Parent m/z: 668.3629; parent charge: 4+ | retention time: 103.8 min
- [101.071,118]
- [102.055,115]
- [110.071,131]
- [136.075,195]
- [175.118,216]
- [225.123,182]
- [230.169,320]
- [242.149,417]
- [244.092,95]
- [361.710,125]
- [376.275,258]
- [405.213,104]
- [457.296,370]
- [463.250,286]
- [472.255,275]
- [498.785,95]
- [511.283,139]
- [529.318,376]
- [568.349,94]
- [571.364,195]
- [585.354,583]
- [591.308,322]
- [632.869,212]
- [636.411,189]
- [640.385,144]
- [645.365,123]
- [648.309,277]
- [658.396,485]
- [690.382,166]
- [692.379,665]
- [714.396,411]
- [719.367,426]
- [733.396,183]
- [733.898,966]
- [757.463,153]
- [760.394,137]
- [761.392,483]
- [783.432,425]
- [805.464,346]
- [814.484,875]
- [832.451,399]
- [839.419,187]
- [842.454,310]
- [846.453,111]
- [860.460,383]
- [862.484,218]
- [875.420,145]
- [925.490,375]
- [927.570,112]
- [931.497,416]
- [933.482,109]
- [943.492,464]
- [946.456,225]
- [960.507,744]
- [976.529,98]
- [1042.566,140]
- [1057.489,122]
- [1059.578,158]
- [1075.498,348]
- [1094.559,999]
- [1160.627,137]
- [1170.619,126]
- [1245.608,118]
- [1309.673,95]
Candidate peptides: {"[TMT6plex]-EVAYLGNEVSDEEC[Carbamidomethyl]LK[TMT6plex]K[TMT6plex]": "99%"}
Mods: a TMT 6/10/11-plex tag on the N-terminus, carbamidomethylation on C14, a TMT 6/10/11-plex tag on K16 and a TMT 6/10/11-plex tag on K17
Monoisotopic mass: 2669.4191 Da
Matched intensity: 26%
Bond coverage: 11 of 16
Protein match: N-acylneuraminate cytidylyltransferase (CMAS, A0ABI7YXC5)
Species: Felis catus
Observed mass: 2669.422 Da
Residues the ladder does not order: E1-A3, E13-K16
Annotated peaks: y1 +K[TMT6plex] = 376.275, y5(2+) = 568.349, y6(2+) +E = 632.869, y7(2+) +D = 690.382, y8(2+) +S = 733.898, y9(2+) +V = 783.432, y12(2+) +GNE = 933.482, b3 +[TMT6plex]-EVA = 529.318, b4 +Y = 692.379, b5 +L = 805.464, b6 +G = 862.484, b7 +N = 976.529, AYLG internal = 405.213, imm E = 102.055, imm Y = 136.075, cleaved tag = 230.169

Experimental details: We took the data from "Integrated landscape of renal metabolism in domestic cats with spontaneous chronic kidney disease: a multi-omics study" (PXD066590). The sample originates from Felis catus. Experimental condition: material: kidney cortex. Protease used: trypsin. Analysis was carried out on Orbitrap Fusion Lumos.